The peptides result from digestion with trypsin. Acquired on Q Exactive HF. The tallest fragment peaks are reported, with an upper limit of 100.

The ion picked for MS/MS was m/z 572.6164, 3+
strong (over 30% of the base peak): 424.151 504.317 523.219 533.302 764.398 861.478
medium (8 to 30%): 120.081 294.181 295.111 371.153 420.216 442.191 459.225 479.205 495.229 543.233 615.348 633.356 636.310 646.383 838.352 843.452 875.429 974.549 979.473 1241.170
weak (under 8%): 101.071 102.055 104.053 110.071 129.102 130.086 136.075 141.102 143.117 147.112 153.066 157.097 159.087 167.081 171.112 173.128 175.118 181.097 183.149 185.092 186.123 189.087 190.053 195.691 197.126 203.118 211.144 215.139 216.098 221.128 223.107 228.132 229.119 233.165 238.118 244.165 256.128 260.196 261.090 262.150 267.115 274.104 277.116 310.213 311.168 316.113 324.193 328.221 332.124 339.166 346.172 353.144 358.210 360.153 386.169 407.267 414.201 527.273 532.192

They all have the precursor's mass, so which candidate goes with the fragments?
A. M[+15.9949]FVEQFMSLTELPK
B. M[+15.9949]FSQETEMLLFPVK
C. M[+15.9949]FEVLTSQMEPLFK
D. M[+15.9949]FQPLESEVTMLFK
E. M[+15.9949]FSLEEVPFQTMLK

Chosen: C (M[+15.9949]FEVLTSQMEPLFK). Ion types: b and y; matched: 4 for A, 2 for B, 11 for C, 4 for D and 4 for E.

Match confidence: 0.99
Fragment assignments: 147.112 is y1 +K, 294.181 is y2 +F, 407.267 is y3 +L, 504.317 is y4 +P, 633.356 is y5 +E, 764.398 is y6 +M, 979.473 is y8 +SQ, 295.111 is b2 +M[+15.9949]F, 424.151 is b3 +E, 523.219 is b4 +V, 636.310 is b5 +L, 129.102 is y1-H2O, 130.086 is y1-NH3, 615.348 is y5-H2O, 875.429 is y7-NH3, 360.153 is b3-CH4SO, 459.225 is b4-CH4SO, 267.115 is a2, 495.229 is a4, 183.149 is PL-CO internal, 189.087 is TS internal, 197.126 is LT-H2O internal, 211.144 is PL internal, 215.139 is LT internal, 216.098 is SQ internal, 229.119 is EV internal, 261.090 is ME internal, 277.116 is FE internal, 358.210 is PLF internal, 101.071 is immonium Q, 102.055 is immonium E, 104.053 is immonium M, 120.081 is immonium F